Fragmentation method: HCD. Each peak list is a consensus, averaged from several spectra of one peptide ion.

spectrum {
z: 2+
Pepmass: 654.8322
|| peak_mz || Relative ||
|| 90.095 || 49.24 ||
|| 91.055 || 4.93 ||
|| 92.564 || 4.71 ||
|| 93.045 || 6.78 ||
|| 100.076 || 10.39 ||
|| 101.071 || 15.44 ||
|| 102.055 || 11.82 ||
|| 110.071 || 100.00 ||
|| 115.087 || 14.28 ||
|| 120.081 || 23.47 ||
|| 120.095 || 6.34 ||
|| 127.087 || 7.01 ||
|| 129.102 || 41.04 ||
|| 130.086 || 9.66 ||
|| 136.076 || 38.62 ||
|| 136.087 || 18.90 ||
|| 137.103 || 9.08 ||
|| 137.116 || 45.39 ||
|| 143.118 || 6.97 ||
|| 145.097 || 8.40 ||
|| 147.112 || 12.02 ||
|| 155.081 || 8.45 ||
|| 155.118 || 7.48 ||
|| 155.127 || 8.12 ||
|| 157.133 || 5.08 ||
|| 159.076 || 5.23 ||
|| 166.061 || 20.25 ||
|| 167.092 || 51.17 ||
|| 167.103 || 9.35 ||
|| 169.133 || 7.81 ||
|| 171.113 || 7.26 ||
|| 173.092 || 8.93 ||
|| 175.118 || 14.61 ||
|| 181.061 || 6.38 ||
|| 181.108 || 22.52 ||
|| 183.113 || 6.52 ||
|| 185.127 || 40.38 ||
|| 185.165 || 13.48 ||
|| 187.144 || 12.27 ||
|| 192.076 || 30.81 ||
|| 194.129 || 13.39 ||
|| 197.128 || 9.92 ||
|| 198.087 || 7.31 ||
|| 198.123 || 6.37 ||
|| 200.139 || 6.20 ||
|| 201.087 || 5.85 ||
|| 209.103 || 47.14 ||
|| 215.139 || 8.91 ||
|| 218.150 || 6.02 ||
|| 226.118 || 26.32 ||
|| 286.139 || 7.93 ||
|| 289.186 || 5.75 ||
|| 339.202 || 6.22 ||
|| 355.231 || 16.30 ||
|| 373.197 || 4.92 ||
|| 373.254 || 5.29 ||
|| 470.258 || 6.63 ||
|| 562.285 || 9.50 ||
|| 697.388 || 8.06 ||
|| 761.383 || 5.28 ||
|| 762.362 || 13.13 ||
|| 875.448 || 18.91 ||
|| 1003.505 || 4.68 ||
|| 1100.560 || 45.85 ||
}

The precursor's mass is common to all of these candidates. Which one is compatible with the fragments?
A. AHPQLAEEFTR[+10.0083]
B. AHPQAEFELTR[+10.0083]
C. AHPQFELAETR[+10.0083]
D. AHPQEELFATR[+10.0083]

AHPQLAEEFTR[+10.0083], option A. Ion matches (b and y): 7 for A, 5 for B, 5 for C and 5 for D.

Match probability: 99%
What each peak is: imm. Q = 101.071, imm. E = 102.055, imm. H = 110.071, imm. F = 120.081, a_2 = 181.108, y_1 = 185.127, b_2 = 209.103, int PQL = 339.202, y_4 = 562.285, y_6 = 762.362, y_7 = 875.448, y_8 = 1003.505, y_9 = 1100.560